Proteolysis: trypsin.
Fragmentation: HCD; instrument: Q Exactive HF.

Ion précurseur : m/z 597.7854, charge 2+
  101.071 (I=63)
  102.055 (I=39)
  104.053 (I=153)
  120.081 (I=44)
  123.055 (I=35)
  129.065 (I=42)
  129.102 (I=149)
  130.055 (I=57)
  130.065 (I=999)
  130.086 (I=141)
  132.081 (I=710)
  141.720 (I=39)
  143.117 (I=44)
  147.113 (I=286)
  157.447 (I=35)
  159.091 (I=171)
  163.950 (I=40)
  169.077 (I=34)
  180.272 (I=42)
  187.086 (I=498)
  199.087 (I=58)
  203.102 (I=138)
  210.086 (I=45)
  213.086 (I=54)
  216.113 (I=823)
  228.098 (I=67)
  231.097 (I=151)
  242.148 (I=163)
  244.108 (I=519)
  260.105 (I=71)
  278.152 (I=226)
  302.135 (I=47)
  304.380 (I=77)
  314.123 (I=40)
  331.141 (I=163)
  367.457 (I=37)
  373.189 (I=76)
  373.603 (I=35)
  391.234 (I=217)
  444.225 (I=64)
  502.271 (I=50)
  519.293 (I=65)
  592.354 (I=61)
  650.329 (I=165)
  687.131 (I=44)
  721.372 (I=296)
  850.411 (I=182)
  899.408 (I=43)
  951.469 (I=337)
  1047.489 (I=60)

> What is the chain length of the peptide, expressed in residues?
Length: 10 residues.

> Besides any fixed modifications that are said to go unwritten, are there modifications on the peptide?
Nope.

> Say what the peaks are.
101.071: imm. Q | 102.055: imm. E | 104.053: imm. M | 129.102: y(1)-H2O+ | 130.086: y(1)-NH3+ | 147.113: y(1)+ | 159.091: imm. W | 203.102: internal TE-CO | 213.086: internal TE-H2O | 216.113: a(2)+ | 231.097: internal TE | 242.148: internal QL | 244.108: b(2)+ | 260.105: internal MQ | 278.152: y(2)+ | 302.135: internal TEA | 331.141: internal AMQ | 373.189: internal MQL | 391.234: y(3)+ | 444.225: internal AMQL | 502.271: y(4)-NH3+ | 519.293: y(4)+ | 650.329: y(5)+ | 721.372: y(6)+ | 850.411: y(7)+ | 899.408: b(8)-H2O+ | 951.469: y(8)+

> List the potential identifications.
GWTEAMQLMK
Conf.: 0.99
Other candidates: n/a

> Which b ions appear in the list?
b2.

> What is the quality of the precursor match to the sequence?
Expected m/z 597.7859; deviation -0.9 ppm.

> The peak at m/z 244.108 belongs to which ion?
The ion b(2)+ gives the peak at m/z 244.108; it corresponds to the first 2 residues (GW), charge 1+.